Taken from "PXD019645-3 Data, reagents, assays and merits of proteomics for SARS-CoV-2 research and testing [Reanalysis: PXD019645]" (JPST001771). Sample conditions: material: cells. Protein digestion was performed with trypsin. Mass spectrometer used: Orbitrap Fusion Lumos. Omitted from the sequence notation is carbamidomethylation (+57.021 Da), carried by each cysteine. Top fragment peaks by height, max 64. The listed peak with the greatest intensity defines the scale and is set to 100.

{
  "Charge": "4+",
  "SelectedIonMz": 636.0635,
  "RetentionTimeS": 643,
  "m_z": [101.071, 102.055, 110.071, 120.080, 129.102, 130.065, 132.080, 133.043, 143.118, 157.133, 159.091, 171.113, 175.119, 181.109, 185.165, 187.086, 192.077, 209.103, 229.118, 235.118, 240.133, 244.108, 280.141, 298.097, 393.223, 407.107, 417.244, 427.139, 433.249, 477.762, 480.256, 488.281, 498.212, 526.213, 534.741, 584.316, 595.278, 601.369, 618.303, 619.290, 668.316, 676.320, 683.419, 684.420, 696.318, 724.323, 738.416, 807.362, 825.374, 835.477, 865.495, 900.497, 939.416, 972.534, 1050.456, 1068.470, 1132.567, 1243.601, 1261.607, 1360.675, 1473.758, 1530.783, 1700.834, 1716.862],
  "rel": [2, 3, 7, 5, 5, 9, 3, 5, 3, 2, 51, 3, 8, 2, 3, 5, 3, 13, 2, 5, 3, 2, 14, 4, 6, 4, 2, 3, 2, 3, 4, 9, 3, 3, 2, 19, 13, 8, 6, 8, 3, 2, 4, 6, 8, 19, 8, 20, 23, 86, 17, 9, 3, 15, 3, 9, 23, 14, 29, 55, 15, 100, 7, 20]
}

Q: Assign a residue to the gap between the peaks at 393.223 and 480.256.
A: That is a gap of 87.033, so it matches serine (S) (residue mass 87.032).

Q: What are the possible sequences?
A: AHALSDETWGLVECHPHLALER (99%)

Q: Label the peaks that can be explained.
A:
175.12: y1
417.24: y3
488.28: y4
601.37: y5
835.48: y7
972.53: y8
1132.57: y9
1261.61: y10
1360.68: y11
1473.76: y12
1530.78: y13
1716.86: y14
618.30: y21++++
209.10: b2
280.14: b3
393.22: b4
480.26: b5
595.28: b6
724.32: b7
825.37: b8
1068.47: b10
534.74: b10++
477.76: y8-H2O++
1243.60: y10-H2O
807.36: b8-H2O
1050.46: b10-H2O
181.11: a2
143.12: GL-CO internal
171.11: GL internal
229.12: VE internal
235.12: HP internal
244.11: WG internal
298.10: CH internal
427.14: ECH internal
102.06: immonium E
110.07: immonium H
133.04: immonium C(cam)
159.09: immonium W